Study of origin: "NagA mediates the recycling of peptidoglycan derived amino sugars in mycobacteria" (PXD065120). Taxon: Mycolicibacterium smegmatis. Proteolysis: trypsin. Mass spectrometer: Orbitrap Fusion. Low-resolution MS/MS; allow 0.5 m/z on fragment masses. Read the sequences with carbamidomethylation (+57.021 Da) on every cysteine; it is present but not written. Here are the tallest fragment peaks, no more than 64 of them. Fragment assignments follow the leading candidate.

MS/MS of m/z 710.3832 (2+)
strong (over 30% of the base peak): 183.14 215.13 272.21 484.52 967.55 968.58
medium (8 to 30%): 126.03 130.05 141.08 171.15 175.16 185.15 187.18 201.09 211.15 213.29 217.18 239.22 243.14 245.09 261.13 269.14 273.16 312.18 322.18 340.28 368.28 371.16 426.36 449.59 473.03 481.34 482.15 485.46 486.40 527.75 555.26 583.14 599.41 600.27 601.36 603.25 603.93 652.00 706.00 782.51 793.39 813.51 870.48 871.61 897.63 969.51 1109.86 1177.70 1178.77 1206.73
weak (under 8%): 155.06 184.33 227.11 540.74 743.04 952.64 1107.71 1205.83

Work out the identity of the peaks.
175.16 [y1 +R], 486.40 [y4 +PVD], 600.27 [y5 +N], 813.51 [y7 +NV], 870.48 [y8 +G], 967.55 [y9 +P], 484.52 [y9 2+], 540.74 [y10 2+ +L], 1177.70 [y11 +P], 243.14 [b2 +EL], 340.28 [b3 +P], 272.21 [y2-H2O], 322.18 [b3-H2O], 215.13 [a2], 312.18 [a3], 968.58 [y9 isotope], 1178.77 [y11 isotope]

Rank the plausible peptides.
ELPLPGNVNPVDR - secure

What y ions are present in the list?
y1, y4, y5, y7, y8, y9, y10 and y11.